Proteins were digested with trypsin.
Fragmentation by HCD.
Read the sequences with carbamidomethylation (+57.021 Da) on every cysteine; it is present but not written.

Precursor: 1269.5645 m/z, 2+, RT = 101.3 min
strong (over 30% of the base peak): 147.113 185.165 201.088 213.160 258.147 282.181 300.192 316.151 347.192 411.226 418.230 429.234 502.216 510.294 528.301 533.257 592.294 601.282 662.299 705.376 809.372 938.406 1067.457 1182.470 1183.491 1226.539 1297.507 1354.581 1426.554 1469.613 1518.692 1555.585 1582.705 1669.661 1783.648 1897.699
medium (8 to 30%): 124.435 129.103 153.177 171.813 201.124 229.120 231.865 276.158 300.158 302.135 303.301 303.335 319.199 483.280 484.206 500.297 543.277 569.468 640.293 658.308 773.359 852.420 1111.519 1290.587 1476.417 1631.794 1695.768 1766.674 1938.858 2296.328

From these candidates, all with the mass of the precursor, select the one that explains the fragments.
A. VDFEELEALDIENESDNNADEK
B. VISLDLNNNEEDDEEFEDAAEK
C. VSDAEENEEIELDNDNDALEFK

B - VISLDLNNNEEDDEEFEDAAEK.

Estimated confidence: 0.90
Ions assigned:
* 129.103 = y1-H2O+
* 147.113 = y1+
* 185.165 = a2+
* 201.088 = internal-AE
* 201.124 = internal-IS
* 213.160 = b2+
* 229.120 = internal-LD
* 258.147 = y2-H2O+
* 276.158 = y2+
* 282.181 = b3-H2O+
* 300.192 = b3+
* 316.151 = internal-SLD
* 347.192 = y3+
* 418.230 = y4+
* 429.234 = internal-ISLD
* 510.294 = b5-H2O+
* 528.301 = b5+
* 533.257 = y5+
* 662.299 = y6+
* 809.372 = y7+
* 938.406 = y8+
* 1067.457 = y9+
* 1182.470 = y10+
* 1297.507 = y11+
* 1426.554 = y12+
* 1555.585 = y13+
* 1582.705 = b14-H2O+
* 1669.661 = y14+
* 1766.674 = y15-NH3+
* 1783.648 = y15+
* 1897.699 = y16+